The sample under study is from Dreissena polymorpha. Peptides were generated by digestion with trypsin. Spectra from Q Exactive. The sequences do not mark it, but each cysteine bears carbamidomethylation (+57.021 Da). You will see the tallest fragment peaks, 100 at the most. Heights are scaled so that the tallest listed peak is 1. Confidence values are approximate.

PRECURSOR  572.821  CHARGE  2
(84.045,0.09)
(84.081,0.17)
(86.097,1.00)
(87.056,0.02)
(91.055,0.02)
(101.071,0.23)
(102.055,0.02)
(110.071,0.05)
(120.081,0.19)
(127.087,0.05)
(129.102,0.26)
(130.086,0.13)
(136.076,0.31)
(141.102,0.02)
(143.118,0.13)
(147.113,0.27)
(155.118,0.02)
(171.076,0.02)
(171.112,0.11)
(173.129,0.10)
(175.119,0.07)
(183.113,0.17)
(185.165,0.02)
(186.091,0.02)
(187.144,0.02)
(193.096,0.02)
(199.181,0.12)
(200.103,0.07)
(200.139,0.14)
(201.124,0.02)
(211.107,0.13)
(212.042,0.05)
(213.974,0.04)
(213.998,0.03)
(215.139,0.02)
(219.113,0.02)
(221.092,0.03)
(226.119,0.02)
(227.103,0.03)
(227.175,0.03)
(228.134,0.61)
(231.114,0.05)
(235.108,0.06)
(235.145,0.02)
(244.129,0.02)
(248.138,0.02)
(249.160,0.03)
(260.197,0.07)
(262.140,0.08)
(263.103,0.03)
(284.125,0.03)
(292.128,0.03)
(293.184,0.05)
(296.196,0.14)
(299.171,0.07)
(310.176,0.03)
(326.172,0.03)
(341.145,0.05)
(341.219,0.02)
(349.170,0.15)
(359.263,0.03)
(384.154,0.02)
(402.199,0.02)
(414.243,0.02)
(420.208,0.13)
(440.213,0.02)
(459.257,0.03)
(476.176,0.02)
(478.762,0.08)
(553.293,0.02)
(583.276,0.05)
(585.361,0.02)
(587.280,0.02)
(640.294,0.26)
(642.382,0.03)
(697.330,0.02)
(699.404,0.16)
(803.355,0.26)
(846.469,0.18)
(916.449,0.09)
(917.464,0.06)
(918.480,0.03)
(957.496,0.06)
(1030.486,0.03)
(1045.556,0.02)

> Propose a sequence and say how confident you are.
VAQFGGPEVLK, confident

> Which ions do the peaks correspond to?
84.045 -> Imm-E-18, 84.081 -> Imm-K-17, 86.097 -> Imm-L/I, 101.071 -> Imm-Q, 102.055 -> Imm-E, 120.081 -> Imm-F, 129.102 -> y1-18, 130.086 -> y1-17, 143.118 -> a2, 147.113 -> y1, 171.112 -> b2, 260.197 -> y2, 284.125 -> internal GPE, 293.184 -> y5^2, 299.171 -> b3, 326.172 -> internal PEV, 341.145 -> internal GGPE, 359.263 -> y3, 478.762 -> y9-18^2, 585.361 -> y5, 642.382 -> y6, 699.404 -> y7, 846.469 -> y8, 957.496 -> y9-17, 1045.556 -> y10
Likely interfering peptide: LNIYGYASDK/2 at m/z 572.29, with 228.134 -> b2, 262.140 -> y2, 341.219 -> b3, 349.170 -> y3, 420.208 -> y4, 583.276 -> y5, 640.294 -> y6, 803.355 -> y7, 1030.486 -> y9